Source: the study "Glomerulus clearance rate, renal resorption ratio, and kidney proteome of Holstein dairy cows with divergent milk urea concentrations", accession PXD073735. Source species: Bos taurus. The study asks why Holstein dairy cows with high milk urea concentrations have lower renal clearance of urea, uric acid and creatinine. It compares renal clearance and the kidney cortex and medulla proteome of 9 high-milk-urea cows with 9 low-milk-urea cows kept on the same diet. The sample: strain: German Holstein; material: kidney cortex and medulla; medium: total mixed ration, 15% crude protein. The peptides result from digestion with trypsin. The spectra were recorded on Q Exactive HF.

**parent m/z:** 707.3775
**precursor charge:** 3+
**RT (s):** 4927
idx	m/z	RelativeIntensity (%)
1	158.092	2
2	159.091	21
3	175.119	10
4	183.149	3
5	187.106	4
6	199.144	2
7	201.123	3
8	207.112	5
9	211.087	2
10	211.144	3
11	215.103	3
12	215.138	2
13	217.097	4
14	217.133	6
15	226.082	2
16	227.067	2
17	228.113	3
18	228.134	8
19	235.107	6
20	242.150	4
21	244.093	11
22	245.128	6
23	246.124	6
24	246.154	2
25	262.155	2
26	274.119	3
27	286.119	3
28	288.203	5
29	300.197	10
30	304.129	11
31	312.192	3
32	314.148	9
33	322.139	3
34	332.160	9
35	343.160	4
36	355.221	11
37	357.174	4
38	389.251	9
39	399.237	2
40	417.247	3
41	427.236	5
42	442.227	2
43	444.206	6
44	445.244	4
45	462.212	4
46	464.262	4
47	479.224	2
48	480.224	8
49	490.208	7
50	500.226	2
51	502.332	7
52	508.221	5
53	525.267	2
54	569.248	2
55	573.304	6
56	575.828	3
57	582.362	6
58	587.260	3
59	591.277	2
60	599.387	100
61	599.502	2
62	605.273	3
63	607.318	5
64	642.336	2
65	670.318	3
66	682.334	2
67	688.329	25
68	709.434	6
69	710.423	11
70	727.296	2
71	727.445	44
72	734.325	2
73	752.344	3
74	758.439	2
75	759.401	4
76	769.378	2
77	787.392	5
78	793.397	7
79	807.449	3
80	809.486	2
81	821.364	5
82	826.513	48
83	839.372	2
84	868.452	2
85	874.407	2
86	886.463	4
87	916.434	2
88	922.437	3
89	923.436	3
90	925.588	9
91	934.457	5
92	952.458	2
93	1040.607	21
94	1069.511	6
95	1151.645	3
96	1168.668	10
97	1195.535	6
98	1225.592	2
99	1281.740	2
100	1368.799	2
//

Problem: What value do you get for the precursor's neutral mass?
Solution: With 1.00728 as the proton mass, (m/z − 1.00728) × 3 = 2119.111 Da.

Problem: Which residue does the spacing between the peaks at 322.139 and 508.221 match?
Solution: The spacing comes out at 186.082. That corresponds to tryptophan (W), residue mass 186.079.

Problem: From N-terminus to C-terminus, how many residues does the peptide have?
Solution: Length: 18 residues.

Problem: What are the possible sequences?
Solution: FSSWPFSIQDVVQPLTLR
Match confidence: 99%

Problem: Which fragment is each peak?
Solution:
599.387 → y5
826.513 → y7
727.445 → y6
688.329 → internal-PFSIQD
1040.607 → y9
159.091 → immonium W
710.423 → y6-NH3
244.093 → internal-QD
355.221 → y6-H2O++
304.129 → b3-H2O
1168.668 → y10
300.197 → y5++
175.119 → y1
925.588 → y8
389.251 → y3
314.148 → internal-PFS-H2O
332.160 → internal-PFS
480.224 → a4
228.134 → internal-VQ
490.208 → b4-H2O
502.332 → y4
573.304 → internal-PFSIQ
245.128 → internal-PF
1195.535 → b10
235.107 → b2
217.133 → internal-PF-CO
246.124 → internal-SW-CO
709.434 → y6-H2O
444.206 → internal-SIQD
582.362 → y5-NH3
821.364 → b7-H2O
207.112 → a2
508.221 → b4
288.203 → y2
187.106 → internal-DV-CO
357.174 → internal-IQD
217.097 → b2-H2O
242.150 → internal-IQ
343.160 → internal-QDV
445.244 → internal-PFSI
183.149 → internal-PL-CO
575.828 → y10-H2O++
322.139 → b3
1151.645 → y10-NH3
752.344 → b6
274.119 → internal-SW
211.144 → internal-PL
605.273 → b5
587.260 → b5-H2O
201.123 → internal-SI
215.103 → internal-DV
312.192 → internal-PLT
809.486 → y7-NH3
839.372 → b7
1368.799 → y12
1281.740 → y11
952.458 → b8
215.138 → internal-LT
442.227 → internal-QDVV
734.325 → b6-H2O
158.092 → y1-NH3
758.439 → y13++
199.144 → internal-VV

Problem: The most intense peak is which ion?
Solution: It is y5 at m/z 599.387: the last 5 residues (PLTLR), charge 1+.

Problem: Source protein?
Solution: Lipid droplet-regulating VLDL assembly factor AUP1 (AUP1, Q3ZC65), residues 174 to 191.

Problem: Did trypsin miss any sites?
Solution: Zero missed sites.